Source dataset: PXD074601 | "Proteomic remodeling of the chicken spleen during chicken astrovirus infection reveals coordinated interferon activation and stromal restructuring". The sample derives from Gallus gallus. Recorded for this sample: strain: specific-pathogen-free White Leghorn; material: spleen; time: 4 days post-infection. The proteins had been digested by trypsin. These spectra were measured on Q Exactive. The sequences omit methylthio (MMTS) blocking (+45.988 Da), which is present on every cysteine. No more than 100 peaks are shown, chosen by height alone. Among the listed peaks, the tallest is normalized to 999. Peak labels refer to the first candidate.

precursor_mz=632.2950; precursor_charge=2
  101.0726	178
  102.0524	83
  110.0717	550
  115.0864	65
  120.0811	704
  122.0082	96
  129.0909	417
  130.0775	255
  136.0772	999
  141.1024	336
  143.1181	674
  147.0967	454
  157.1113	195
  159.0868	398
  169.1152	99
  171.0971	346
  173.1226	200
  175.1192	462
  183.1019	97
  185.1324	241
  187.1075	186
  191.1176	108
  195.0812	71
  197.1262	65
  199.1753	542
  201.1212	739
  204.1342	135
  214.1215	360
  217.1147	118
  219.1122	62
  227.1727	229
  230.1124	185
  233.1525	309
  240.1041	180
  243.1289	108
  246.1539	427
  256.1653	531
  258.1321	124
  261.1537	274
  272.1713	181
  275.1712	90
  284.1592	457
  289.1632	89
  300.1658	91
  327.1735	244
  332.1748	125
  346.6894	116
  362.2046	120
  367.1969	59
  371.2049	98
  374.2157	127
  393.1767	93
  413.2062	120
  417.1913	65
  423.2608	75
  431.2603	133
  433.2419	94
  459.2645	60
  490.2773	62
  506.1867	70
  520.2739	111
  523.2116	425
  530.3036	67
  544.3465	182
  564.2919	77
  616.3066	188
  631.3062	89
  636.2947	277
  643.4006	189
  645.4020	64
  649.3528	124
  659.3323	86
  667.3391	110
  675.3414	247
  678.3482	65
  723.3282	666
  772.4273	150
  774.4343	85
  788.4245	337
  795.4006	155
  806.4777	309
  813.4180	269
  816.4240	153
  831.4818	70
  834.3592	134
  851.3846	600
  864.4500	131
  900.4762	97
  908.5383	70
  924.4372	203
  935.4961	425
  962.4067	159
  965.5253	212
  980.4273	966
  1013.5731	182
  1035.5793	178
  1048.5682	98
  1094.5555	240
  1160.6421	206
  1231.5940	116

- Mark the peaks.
  y1 = 175.1192 | y2 = 246.1539 | y3 = 374.2157 | y4 = 523.2116 | y5 = 636.2947 | y6 = 723.3282 | y7 = 851.3846 | y8 = 980.4273 | b3 = 284.1592 | b4 = 413.2062 | y4-NH3 = 506.1867 | y7-NH3 = 834.3592 | y7-H2O^2 = 417.1913 | y8-H2O = 962.4067 | a3 = 256.1653

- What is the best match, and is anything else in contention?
  * [Acetyl]-AGIEQSICQAR, firm, 99%

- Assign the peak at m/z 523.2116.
  For m/z 523.2116, the assignment is y4: the last 4 residues (CQAR), charge 1+.

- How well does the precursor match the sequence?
  Calculated m/z: 632.2946; error: +0.6 ppm.

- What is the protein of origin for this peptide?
  Ena/VASP-like protein (EVL, A0A8V0Z381), residues 2 to 12; the same sequence is also encoded elsewhere (other genes: 1).